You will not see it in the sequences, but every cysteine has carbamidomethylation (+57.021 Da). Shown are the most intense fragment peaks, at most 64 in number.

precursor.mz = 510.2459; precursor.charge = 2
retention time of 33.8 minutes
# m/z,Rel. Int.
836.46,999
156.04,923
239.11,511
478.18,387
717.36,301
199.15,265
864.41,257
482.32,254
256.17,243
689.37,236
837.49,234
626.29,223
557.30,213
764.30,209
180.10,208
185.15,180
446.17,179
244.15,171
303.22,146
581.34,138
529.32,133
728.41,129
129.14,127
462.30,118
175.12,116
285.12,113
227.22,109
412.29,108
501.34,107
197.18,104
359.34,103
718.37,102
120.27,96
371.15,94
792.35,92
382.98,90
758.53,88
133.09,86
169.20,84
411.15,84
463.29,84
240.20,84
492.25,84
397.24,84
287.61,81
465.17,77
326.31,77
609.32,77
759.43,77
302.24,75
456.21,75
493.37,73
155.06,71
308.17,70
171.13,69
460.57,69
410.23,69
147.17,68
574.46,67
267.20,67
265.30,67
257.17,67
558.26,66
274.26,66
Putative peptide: VRPGFCFH 99%
Mass error: -3.4 ppm | Cleavages seen: 5 of 7 | From protein: ATP-dependent RNA helicase A (DHX9, Q08211) | Protein positions: 768-775 | Taxon: Homo sapiens | Specificity: one end was not made by the enzyme
Peak identities: 156.04 -> y1, 303.22 -> y2, 764.30 -> y6, 256.17 -> b2, 410.23 -> b4, 557.30 -> b5, 717.36 -> b6, 359.34 -> b6^2, 864.41 -> b7, 285.12 -> y2-H2O, 239.11 -> b2-NH3, 529.32 -> a5, 689.37 -> a6, 836.46 -> a7, 501.34 -> prec-H2O^2, 558.26 -> b5 iso1, 718.37 -> b6 iso1

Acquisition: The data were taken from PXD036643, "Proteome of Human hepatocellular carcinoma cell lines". Sample source (organism): Homo sapiens. Experimental condition: run type: fraction series; strain: HCCLM3; material: cultured cells; health: hepatocellular carcinoma; medium: DMEM with 10% fetal bovine serum; extract: whole-cell lysate tryptic peptides, high-pH reversed-phase fractionated; fraction: 5. The proteins had been digested by trypsin. The peptide ions were fragmented by HCD; the mass spectrometer was Q Exactive HF. Expect fragment mass errors of up to 0.5 m/z.